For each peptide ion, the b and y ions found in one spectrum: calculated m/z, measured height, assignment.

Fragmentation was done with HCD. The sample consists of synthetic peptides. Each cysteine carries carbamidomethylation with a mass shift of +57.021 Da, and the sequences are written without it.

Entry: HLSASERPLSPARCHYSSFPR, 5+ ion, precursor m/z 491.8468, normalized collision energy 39
(175.119, 46) <y1> | (251.150, 86) <b2> | (272.172, 52) <y2> | (338.182, 8) <b3> |
(391.201, 16) <b7^2> | (409.219, 7) <b4> | (419.240, 20) <y3> | (439.728, 4) <b8^2> |
(468.257, 11) <b13^3> | (496.270, 13) <b9^2> | (506.272, 64) <y4> | (521.600, 8) <b14^3> |
(539.786, 11) <b10^2> | (567.286, 24) <b15^3> | (593.304, 100) <y5> | (605.283, 6) <y9^2> |
(653.992, 4) <y16^3> | (683.002, 9) <y17^3> | (689.328, 9) <y11^2> | (706.681, 13) <y18^3> |
(732.844, 8) <y12^2> | (735.692, 18) <y19^3> | (756.367, 16) <y6> | (773.387, 4) <y20^3> |
(781.896, 13) <b14^2> | (789.386, 6) <y13^2> | (837.912, 15) <y14^2> | (850.426, 5) <b15^2> |
(893.426, 4) <y7> | (1053.457, 4) <y8>

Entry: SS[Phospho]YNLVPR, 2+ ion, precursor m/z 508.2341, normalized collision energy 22
(175.119, 5) <y1> | (255.038, 10) <b2> | (272.172, 100) <y2> | (299.687, 1) <y5^2> |
(371.240, 70) <y3> | (381.219, 6) <y6^2> | (484.324, 40) <y4> | (532.144, 5) <b4> |
(598.367, 54) <y5> | (645.228, 5) <b5> | (744.296, 2) <b6> | (761.430, 14) <y6>

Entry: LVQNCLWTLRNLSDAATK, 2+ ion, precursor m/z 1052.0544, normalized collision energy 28
(147.113, 15) <y1> | (213.160, 4) <b2> | (248.160, 43) <y2> | (319.198, 24) <y3> |
(341.218, 12) <b3> | (390.235, 100) <y4> | (455.261, 4) <b4> | (505.262, 18) <y5> |
(592.294, 26) <y6> | (615.292, 11) <b5> | (728.376, 12) <b6> | (819.421, 12) <y8> |
(857.441, 4) <b14^2> | (881.949, 18) <y15^2> | (892.959, 17) <b15^2> | (914.455, 6) <b7> |
(928.478, 11) <b16^2> | (945.978, 71) <y16^2> | (975.522, 18) <y9> | (979.002, 15) <b17^2> |
(995.512, 6) <y17^2> | (1088.606, 6) <y10> | (1189.654, 18) <y11> | (1375.733, 7) <y12> |
(1511.815, 14) <b12> | (1713.874, 28) <b14>

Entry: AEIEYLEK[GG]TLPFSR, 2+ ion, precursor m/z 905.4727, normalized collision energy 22
(175.119, 5) <y1> | (201.087, 5) <b2> | (262.151, 4) <y2> | (314.171, 5) <b3> |
(409.219, 3) <y3> | (443.214, 11) <b4> | (506.272, 100) <y4> | (602.838, 1) <y9^2> |
(606.277, 12) <b5> | (619.356, 21) <y5> | (684.370, 7) <y10^2> | (719.361, 11) <b6> |
(720.404, 20) <y6> | (748.891, 8) <y11^2> | (805.433, 11) <y12^2> | (869.954, 1) <y13^2> |
(962.542, 14) <y7> | (1090.542, 9) <b8> | (1091.584, 21) <y8> | (1191.589, 7) <b9> |
(1204.668, 11) <y9> | (1304.673, 27) <b10> | (1367.732, 7) <y10> | (1496.774, 3) <y11> |
(1548.794, 1) <b12> | (1635.826, 1) <b13>

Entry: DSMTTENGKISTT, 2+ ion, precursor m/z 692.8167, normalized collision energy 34
(120.066, 69) <y1> | (203.066, 100) <b2> | (221.113, 85) <y2> | (308.145, 13) <y3> |
(334.107, 44) <b3> | (421.229, 4) <y4> | (435.154, 55) <b4> | (475.743, 3) <y9^2> |
(536.202, 6) <b5> | (549.324, 23) <y5> | (606.346, 55) <y6> | (665.245, 7) <b6> |
(720.389, 58) <y7> | (836.309, 11) <b8> | (849.431, 37) <y8> | (950.479, 46) <y9> |
(964.404, 7) <b9> | (1051.527, 34) <y10> | (1077.488, 17) <b10> | (1164.520, 8) <b11> |
(1182.567, 4) <y11>

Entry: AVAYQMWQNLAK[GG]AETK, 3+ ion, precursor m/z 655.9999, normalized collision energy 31
(147.113, 15) <y1> | (171.113, 100) <b2> | (242.150, 46) <b3> | (248.160, 30) <y2> |
(405.213, 7) <b4> | (437.753, 4) <y7^2> | (448.240, 42) <y4> | (533.272, 4) <b5> |
(558.804, 4) <y9^2> | (651.844, 24) <y10^2> | (664.312, 8) <b6> | (690.378, 40) <y5> |
(717.364, 19) <y11^2> | (761.415, 83) <y6> | (781.393, 23) <y12^2> | (850.392, 4) <b7> |
(862.925, 19) <y13^2> | (874.499, 28) <y7> | (898.443, 30) <y14^2> | (988.542, 56) <y8> |
(1116.601, 34) <y9> | (1302.680, 30) <y10> | (1433.721, 16) <y11>

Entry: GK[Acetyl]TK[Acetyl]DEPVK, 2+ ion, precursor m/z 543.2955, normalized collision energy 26
(147.113, 13) <y1> | (228.134, 45) <b2> | (246.181, 2) <y2> | (329.182, 13) <b3> |
(343.234, 20) <y3> | (429.732, 10) <y7^2> | (472.277, 10) <y4> | (499.287, 3) <b4> |
(514.785, 9) <y8^2> | (587.304, 14) <y5> | (614.314, 4) <b5> | (743.357, 5) <b6> |
(757.409, 22) <y6> | (858.457, 100) <y7> | (939.478, 6) <b8>

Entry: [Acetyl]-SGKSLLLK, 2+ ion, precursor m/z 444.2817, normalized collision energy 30
(147.113, 100) <y1> | (260.197, 43) <y2> | (315.166, 9) <b3> | (351.250, 9) <y6^2> |
(373.281, 11) <y3> | (379.760, 56) <y7^2> | (402.198, 8) <b4> | (486.365, 6) <y4> |
(515.282, 21) <b5> | (573.397, 40) <y5> | (628.366, 18) <b6> | (701.492, 4) <y6> |
(741.451, 6) <b7> | (758.513, 13) <y7>

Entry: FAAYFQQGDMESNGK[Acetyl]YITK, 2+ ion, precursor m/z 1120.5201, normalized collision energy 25
(219.113, 10) <b2> | (248.160, 28) <y2> | (290.150, 25) <b3> | (361.245, 15) <y3> |
(453.213, 13) <b4> | (524.308, 31) <y4> | (600.282, 16) <b5> | (728.340, 27) <b6> |
(751.435, 12) <y6> | (856.399, 10) <b7> | (865.478, 14) <y7> | (894.417, 30) <y15^2> |
(952.510, 43) <y8> | (975.949, 33) <y16^2> | (1081.552, 27) <y9> | (1212.593, 14) <y10> |
(1327.620, 11) <y11> | (1384.641, 100) <y12> | (1512.700, 60) <y13> | (1640.758, 12) <y14>

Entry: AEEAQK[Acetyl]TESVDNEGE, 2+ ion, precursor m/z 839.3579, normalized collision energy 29
(148.060, 23) <y1> | (201.087, 77) <b2> | (205.082, 57) <y2> | (330.130, 66) <b3> |
(401.167, 39) <b4> | (448.167, 14) <y4> | (529.225, 15) <b5> | (563.194, 17) <y5> |
(699.331, 100) <b6> | (749.295, 39) <y7> | (800.378, 18) <b7> | (979.385, 17) <y9> |
(1016.453, 15) <b9>